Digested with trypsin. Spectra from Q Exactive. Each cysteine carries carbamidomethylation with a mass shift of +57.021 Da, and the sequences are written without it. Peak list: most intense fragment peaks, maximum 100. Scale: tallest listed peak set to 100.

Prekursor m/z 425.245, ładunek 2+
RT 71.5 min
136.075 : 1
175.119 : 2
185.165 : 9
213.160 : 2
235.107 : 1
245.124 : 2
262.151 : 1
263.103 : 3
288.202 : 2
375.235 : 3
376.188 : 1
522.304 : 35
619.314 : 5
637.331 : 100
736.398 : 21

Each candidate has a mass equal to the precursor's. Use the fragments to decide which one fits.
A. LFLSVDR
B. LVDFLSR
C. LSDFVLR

B

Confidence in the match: 99%
Fragment assignments:
* 637.331 = y5
* 522.304 = y4
* 736.398 = y6
* 185.165 = a2
* 619.314 = y5-H2O
* 375.235 = y3
* 263.103 = DF internal
* 175.119 = y1
* 245.124 = y2-NH3
* 213.160 = b2
* 235.107 = DF-CO internal
* 376.188 = DFL internal
* 262.151 = y2